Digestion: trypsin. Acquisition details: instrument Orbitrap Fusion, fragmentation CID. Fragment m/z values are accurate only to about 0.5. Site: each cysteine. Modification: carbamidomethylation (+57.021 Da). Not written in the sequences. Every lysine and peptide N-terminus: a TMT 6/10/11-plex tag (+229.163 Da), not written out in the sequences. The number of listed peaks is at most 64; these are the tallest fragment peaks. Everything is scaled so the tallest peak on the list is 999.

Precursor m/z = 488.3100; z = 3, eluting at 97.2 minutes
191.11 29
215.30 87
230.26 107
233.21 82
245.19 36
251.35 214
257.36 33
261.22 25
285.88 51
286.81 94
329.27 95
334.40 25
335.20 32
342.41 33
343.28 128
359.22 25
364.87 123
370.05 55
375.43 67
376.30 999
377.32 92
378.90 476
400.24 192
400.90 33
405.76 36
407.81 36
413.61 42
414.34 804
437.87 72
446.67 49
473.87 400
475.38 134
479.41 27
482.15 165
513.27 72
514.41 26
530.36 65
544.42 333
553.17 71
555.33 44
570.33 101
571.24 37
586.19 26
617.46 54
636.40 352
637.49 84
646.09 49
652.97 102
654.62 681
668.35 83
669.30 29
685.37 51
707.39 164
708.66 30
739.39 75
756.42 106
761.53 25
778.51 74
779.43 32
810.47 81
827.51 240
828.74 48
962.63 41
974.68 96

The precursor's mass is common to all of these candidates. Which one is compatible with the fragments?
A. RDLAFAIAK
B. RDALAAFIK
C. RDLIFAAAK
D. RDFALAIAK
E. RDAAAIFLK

Answer: B, RDALAAFIK. Count the b and y ions that match: 8 for A, 18 for B, 6 for C, 6 for D and 13 for E.

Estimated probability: 99%
Peak annotations: 376.30 (y1 +K); 245.19 (y2^2 +I); 636.40 (y3 +F); 707.39 (y4 +A); 778.51 (y5 +A); 962.63 (y7 +AL); 482.15 (y7^2); 251.35 (b2^2 +RD); 286.81 (b3^2 +A); 685.37 (b4 +L); 343.28 (b4^2); 756.42 (b5 +A); 378.90 (b5^2); 827.51 (b6 +A); 414.34 (b6^2); 974.68 (b7 +F); 359.22 (y1-17); 555.33 (b3-17); 668.35 (b4-17); 739.39 (b5-17); 810.47 (b6-17); 544.42 (b8^2 or a3); 377.32 (y1 13C); 637.49 (y3 13C); 669.30 (b4-17 13C); 779.43 (y5 13C)